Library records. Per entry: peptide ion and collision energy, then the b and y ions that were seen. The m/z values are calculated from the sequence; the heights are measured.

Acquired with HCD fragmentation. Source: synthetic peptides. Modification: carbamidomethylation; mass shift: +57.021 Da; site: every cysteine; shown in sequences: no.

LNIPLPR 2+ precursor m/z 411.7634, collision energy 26
'175.119' '18' y1
'228.134' '712' b2
'241.658' '50' y4(2+)
'272.172' '47' y2
'298.200' '29' y5(2+)
'341.218' '64' b3
'385.256' '52' y3
'482.309' '999' y4
'595.393' '173' y5
'709.436' '62' y6

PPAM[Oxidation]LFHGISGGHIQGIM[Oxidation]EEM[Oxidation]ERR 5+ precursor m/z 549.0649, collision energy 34
'166.114' '782' y2(2+)
'175.119' '601' y1
'195.113' '102' b2
'203.104' '250' y4(3+)
'266.150' '149' b3
'304.153' '146' y4(2+)
'331.220' '337' y2
'368.674' '290' y5(2+)
'405.702' '483' b7(2+)
'413.185' '354' b4
'433.195' '89' y6(2+)
'434.213' '731' b8(2+)
'440.217' '346' b13(3+)
'490.755' '147' b9(2+)
'506.713' '74' y7(2+)
'520.598' '100' b15(3+)
'520.913' '213' y12(3+)
'526.269' '600' b5
'534.271' '77' b10(2+)
'539.605' '368' b16(3+)
'558.928' '133' y14(3+)
'562.781' '271' b11(2+)
'577.300' '234' b17(3+)
'587.938' '426' y15(3+)
'591.292' '999' b12(2+)
'607.298' '148' y4
'626.311' '170' b18(3+)
'644.640' '418' y17(3+)
'655.795' '779' y10(2+)
'659.822' '726' b13(2+)
'669.326' '974' b19(3+)
'673.338' '873' b6
'690.327' '415' y18(3+)
'712.337' '533' y11(2+)
'712.340' '533' b20(3+)
'716.364' '162' b14(2+)
'739.349' '180' y19(3+)
'777.044' '72' y20(3+)
'780.393' '85' b15(2+)
'808.904' '112' b16(2+)
'810.397' '113' b7
'837.888' '72' y14(2+)
'881.404' '364' y15(2+)
'966.457' '290' y17(2+)
'1003.485' '91' b19(2+)
'1181.577' '167' b12

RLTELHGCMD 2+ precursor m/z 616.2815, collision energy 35
'265.085' '238' y2
'371.240' '37' b3
'375.716' '672' b6(2+)
'404.227' '588' b7(2+)
'425.116' '62' y3
'484.243' '641' b8(2+)
'500.283' '648' b4
'549.763' '37' b9(2+)
'613.367' '999' b5
'619.196' '117' y5
'750.426' '408' b6
'807.447' '196' b7

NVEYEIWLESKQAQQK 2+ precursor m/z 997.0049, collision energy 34
'147.113' '90' y1
'214.119' '944' b2
'275.171' '109' y2
'343.161' '999' b3
'403.230' '99' y3
'474.267' '237' y4
'506.225' '199' b4
'602.326' '220' y5
'623.333' '49' y10(2+)
'635.267' '337' b5
'679.875' '51' y11(2+)
'730.421' '173' y6
'748.351' '127' b6
'817.453' '448' y7
'825.928' '45' y13(2+)
'890.449' '60' y14(2+)
'934.430' '88' b7
'946.495' '491' y8
'1047.515' '44' b8
'1059.579' '563' y9
'1245.659' '725' y10
'1358.743' '264' y11
'1487.785' '113' y12
'1650.849' '95' y13
'1779.891' '51' y14

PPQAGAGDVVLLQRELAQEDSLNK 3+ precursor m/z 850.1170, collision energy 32
'147.113' '509' y1
'195.113' '185' b2
'261.156' '971' y2
'323.171' '384' b3
'374.240' '141' y3
'394.208' '273' b4
'461.272' '604' y4
'522.267' '141' b6
'576.299' '211' y5
'694.315' '363' b8
'705.341' '95' y6
'766.415' '232' b15(2+)
'793.384' '248' b9
'822.957' '298' b16(2+)
'828.949' '178' y14(2+)
'858.476' '448' b17(2+)
'878.484' '213' y15(2+)
'892.452' '359' b10
'904.437' '236' y8
'922.505' '366' b18(2+)
'928.018' '217' y16(2+)
'987.026' '353' b19(2+)
'1005.536' '164' b11
'1014.042' '431' y18(2+)
'1044.540' '999' b20(2+)
'1049.561' '153' y19(2+)
'1078.071' '551' y20(2+)
'1088.056' '281' b21(2+)
'1113.590' '904' y21(2+)
'1144.598' '188' b22(2+)
'1177.619' '259' y22(2+)
'1201.619' '213' b23(2+)
'1226.146' '237' y23(2+)

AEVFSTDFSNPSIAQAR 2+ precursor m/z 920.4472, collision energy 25
'175.119' '59' y1
'201.087' '293' b2
'246.156' '97' y2
'300.155' '547' b3
'374.215' '111' y3
'445.252' '439' y4
'447.224' '147' b4
'534.256' '94' b5
'558.336' '51' y5
'635.304' '24' b6
'645.368' '25' y6
'742.421' '999' y7
'750.330' '103' b7
'770.873' '130' y14(2+)
'820.407' '49' y15(2+)
'856.464' '332' y8
'897.399' '91' b8
'943.496' '512' y9
'984.431' '45' b9
'1090.564' '309' y10
'1098.474' '58' b10
'1205.591' '374' y11
'1306.639' '318' y12
'1393.671' '469' y13
'1540.739' '147' y14

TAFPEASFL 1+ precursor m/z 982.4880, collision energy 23
'320.160' '36' b3
'417.213' '14' b4
'437.239' '13' y4
'546.256' '65' b5
'617.293' '273' b6
'663.335' '999' y6
'704.325' '211' b7
'810.403' '348' y7
'851.393' '242' b8

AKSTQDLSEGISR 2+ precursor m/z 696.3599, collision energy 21
'175.119' '83' y1
'200.139' '677' b2
'262.151' '158' y2
'287.171' '103' b3
'388.219' '116' b4
'432.257' '207' y4
'516.278' '153' b5
'561.299' '73' y5
'596.794' '46' y11(2+)
'631.305' '392' b6
'648.331' '408' y6
'660.841' '162' y12(2+)
'744.389' '209' b7
'761.415' '397' y7
'876.442' '333' y8
'960.463' '124' b9
'1004.501' '155' y9
'1105.548' '257' y10
'1130.569' '106' b11
'1192.580' '999' y11
'1217.601' '43' b12

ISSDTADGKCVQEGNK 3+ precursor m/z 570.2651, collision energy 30
'147.113' '42' y1
'201.123' '180' b2
'261.156' '26' y2
'318.177' '85' y3
'447.220' '63' y4
'481.740' '6' y8(2+)
'510.251' '98' y9(2+)
'567.758' '81' b11(2+)
'567.764' '81' y10(2+)
'575.267' '55' b6
'575.278' '55' y5
'603.283' '84' y11(2+)
'653.806' '185' y12(2+)
'674.347' '39' y6
'690.294' '6' b7
'711.320' '107' y13(2+)
'747.316' '7' b8
'754.836' '626' y14(2+)
'781.841' '5' b15(2+)
'798.352' '999' y15(2+)
'834.377' '98' y7
'962.472' '15' y8
'1019.494' '78' y9
'1134.510' '72' b11
'1134.521' '72' y10
'1205.558' '24' y11

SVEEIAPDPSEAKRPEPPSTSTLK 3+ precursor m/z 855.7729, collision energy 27
'147.113' '38' y1
'187.108' '148' b2
'316.150' '77' b3
'445.193' '327' b4
'558.277' '131' b5
'629.314' '72' b6
'726.367' '59' b7
'755.381' '48' b14(2+)
'830.462' '43' y8
'862.963' '593' y16(2+)
'969.002' '999' y18(2+)
'1004.521' '584' y19(2+)
'1061.063' '172' y20(2+)
'1190.106' '93' y22(2+)

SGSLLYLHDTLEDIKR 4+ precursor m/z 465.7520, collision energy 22
'145.061' '321' b2
'175.119' '19' y1
'208.653' '254' y3(2+)
'232.093' '136' b3
'266.166' '39' y4(2+)
'303.214' '32' y2
'330.687' '17' y5(2+)
'345.177' '38' b4
'376.200' '52' y9(3+)
'387.229' '13' y6(2+)
'413.895' '55' y10(3+)
'416.298' '14' y3
'437.753' '19' y7(2+)
'458.261' '28' b5
'468.249' '376' y11(3+)
'495.267' '66' y8(2+)
'505.944' '999' y12(3+)
'531.325' '40' y4
'543.638' '518' y13(3+)
'563.796' '193' y9(2+)
'572.649' '902' y14(3+)
'591.656' '442' y15(3+)
'620.338' '167' y10(2+)
'660.367' '33' y5
'701.870' '285' y11(2+)
'722.851' '9' b13(2+)
'758.412' '283' y12(2+)
'773.452' '7' y6
'814.954' '20' y13(2+)
'874.499' '7' y7
'989.526' '9' y8
'1087.542' '5' b10
'1126.585' '3' y9

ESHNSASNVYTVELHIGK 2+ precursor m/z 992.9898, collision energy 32
'147.113' '83' y1
'204.134' '208' y2
'217.082' '24' b2
'317.218' '598' y3
'354.141' '721' b3
'454.277' '999' y4
'463.702' '26' b9(2+)
'468.184' '485' b4
'545.233' '32' b10(2+)
'555.216' '410' b5
'567.361' '491' y5
'595.757' '123' b11(2+)
'626.253' '347' b6
'645.291' '50' b12(2+)
'696.404' '511' y6
'709.813' '220' b13(2+)
'713.285' '129' b7
'766.355' '40' b14(2+)
'795.472' '180' y7
'816.423' '65' y15(2+)
'827.328' '221' b8
'834.884' '447' b15(2+)
'884.952' '704' y16(2+)
'891.426' '194' b16(2+)
'896.520' '388' y8
'919.937' '147' b17(2+)
'926.396' '506' b9
'928.469' '181' y17(2+)
'1059.583' '693' y9
'1089.460' '237' b10
'1158.652' '210' y10
'1190.507' '119' b11
'1272.695' '250' y11
'1289.576' '144' b12
'1359.727' '531' y12
'1418.618' '297' b13
'1430.764' '359' y13
'1517.796' '454' y14
'1531.702' '391' b14
'1631.839' '422' y15
'1668.761' '50' b15